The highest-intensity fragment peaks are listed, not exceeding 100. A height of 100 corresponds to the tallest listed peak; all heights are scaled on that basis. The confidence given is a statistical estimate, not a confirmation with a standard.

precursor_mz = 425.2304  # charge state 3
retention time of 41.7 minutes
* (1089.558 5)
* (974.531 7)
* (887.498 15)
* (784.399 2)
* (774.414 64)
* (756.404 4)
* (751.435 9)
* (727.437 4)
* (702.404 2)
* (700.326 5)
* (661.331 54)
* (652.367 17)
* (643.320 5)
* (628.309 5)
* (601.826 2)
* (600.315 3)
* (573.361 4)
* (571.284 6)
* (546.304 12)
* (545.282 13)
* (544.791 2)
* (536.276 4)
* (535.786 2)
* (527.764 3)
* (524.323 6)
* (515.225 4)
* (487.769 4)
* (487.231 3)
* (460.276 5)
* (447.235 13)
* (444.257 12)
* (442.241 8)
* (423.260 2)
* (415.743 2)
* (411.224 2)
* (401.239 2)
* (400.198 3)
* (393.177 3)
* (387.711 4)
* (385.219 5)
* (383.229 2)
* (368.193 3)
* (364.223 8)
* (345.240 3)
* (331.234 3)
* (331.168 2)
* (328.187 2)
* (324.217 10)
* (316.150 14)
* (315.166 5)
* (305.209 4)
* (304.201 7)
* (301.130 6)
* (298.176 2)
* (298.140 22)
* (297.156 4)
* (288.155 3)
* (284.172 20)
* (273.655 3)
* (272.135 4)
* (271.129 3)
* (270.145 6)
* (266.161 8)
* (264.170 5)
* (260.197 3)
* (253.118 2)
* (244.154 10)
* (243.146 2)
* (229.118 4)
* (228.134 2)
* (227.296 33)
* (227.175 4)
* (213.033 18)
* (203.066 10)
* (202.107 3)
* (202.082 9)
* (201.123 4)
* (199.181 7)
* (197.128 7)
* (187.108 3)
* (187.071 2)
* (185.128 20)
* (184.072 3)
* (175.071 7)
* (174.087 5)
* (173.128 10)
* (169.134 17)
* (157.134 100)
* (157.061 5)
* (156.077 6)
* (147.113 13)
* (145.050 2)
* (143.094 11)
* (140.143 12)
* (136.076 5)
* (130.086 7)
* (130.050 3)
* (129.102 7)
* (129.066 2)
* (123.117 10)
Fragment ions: y1-H2O 129.102; y1-NH3 130.086; immonium Y 136.076; y1 147.113; a2 157.134; internal-SI-CO 173.128; internal-N(deam)S-CO 175.071; b2 185.128; internal-II-CO 199.181; internal-SI 201.123; internal-N(deam)S 203.066; internal-II 227.175; internal-LN(deam) 229.118; y2-H2O 266.161; y4²⁺ 273.655; y2 284.172; internal-LN(deam)S-H2O 298.140; internal-YH 301.130; internal-LN(deam)S 316.150; internal-IDV 328.187; y5²⁺ 331.168; y6²⁺ 387.711; internal-VYH 400.198; y7²⁺ 444.257; y3 447.235; y8²⁺ 487.769; internal-DVYH 515.225; y9-H2O²⁺ 536.276; y9²⁺ 545.282; y4 546.304; y10²⁺ 601.826; y5-H2O 643.320; y5 661.331; y6-H2O 756.404; y6 774.414; y7 887.498; y8 974.531; y9 1089.558
Putative peptide: ALN(deam)SIIDVYHK [99%]
Mods: deamidation on N3 | Monoisotopic mass: 1272.6714 Da | Matched intensity: 59% | Bond coverage: 10 of 10 | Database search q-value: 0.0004 | Neutral mass: 1272.669 Da | Order taken from the database: none

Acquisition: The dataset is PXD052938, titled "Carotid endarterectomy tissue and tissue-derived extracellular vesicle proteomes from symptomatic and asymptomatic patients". Species of origin: Homo sapiens. Digest: trypsin. Fragmentation by HCD; spectra measured on Orbitrap Exploris 480.